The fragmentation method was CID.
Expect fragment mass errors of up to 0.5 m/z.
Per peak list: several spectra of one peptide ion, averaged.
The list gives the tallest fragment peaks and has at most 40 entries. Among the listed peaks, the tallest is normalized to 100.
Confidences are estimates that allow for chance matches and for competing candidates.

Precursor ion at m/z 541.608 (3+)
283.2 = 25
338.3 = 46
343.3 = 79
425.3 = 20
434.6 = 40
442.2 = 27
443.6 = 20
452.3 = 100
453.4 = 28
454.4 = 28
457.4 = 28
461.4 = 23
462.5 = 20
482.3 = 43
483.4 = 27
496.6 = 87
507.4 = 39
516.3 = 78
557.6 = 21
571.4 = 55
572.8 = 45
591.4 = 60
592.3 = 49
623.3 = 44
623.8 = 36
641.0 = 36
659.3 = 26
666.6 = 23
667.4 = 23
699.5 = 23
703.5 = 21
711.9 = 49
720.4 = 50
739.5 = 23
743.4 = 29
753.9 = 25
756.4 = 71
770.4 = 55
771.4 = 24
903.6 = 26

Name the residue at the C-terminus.
That is lysine (K).

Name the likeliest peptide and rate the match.
1. VTDYLQM[Oxidation]GQEVPVK (prob. 0.99)

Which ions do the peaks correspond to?
mz,ion
343.3,y3+ +PVK
442.2,y4+ +V
571.4,y5+ +E
699.5,y6+ +Q
756.4,y7+ +G
903.6,y8+ +M[Oxidation]
452.3,y8++
516.3,y9++ +Q
572.8,y10++ +L
711.9,y12++ +DY
720.4,b6+
434.6,b7++ +M[Oxidation]
591.4,b10++ +GQE
641.0,b11++ +V
425.3,y4-NH3+ or b7-H2O++

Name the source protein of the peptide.
Polyribonucleotide nucleotidyltransferase (pnp, P05055), residues 662 to 675.

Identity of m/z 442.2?
mz=442.2; ion=y4+; description=the last 4 residues (VPVK), charge 1+